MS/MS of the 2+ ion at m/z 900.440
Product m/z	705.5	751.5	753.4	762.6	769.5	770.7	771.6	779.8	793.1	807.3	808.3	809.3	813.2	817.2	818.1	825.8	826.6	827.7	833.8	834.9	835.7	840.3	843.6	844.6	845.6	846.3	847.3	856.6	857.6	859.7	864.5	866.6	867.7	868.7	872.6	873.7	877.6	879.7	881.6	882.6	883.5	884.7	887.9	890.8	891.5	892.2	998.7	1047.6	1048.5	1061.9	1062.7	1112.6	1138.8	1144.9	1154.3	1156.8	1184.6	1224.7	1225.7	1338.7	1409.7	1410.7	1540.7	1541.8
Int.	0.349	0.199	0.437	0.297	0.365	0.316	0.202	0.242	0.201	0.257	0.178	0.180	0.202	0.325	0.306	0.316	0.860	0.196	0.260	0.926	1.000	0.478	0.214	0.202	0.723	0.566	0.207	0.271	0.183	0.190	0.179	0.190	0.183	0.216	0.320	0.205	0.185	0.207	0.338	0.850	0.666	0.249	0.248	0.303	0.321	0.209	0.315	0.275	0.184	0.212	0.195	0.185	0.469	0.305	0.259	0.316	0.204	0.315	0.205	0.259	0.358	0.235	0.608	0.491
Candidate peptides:
* NTLSSLHPM(+15.99)GGLNAMQL (prob. 0.99)
Modified residues: oxidation on M9
Elemental formula: C75H126N22O25S2
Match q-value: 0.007
Protein match: CUGBP Elav-like family member 1 (CELF1, Q92879)
Precursor neutral mass: 1798.865 Da
Annotation:
ion	m/z
b15+	1540.7
b15+ iso1	1541.8
b7+	753.4
b14+	1409.7
b14++	705.5
prec-H2O++	891.5
b12+	1224.7
y10+	1047.6
b13+	1338.7
b14+ iso1	1410.7
y16++	843.6
b12+ iso1	1225.7
y11+	1184.6
y15++	793.1
y10+ iso1	1048.5

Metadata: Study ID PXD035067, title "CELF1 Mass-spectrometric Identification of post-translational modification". The sample was prepared from Homo sapiens. GFP-trap immunoprecipitation of GFP-CELF1, SDS-PAGE gel excision (50-120 kDa), trypsin or chymotrypsin digestion; nano-LC C18 45 min gradient, Orbitrap Fusion Lumos DDA top 30, CID ion trap MS/MS; Mascot search with phospho and GlyGly modifications. Recorded for this sample: strain: MCF-10A; material: cells, GFP-CELF1 immunoprecipitate gel band; genotype: overexpression of GFP-tagged wild-type CELF1; extract: chymotrypsin digest. The protease used was chymotrypsin. Tandem mass spectra were obtained on Orbitrap Fusion Lumos by means of CID fragmentation. The fragment scans are low resolution (about ±0.5 m/z).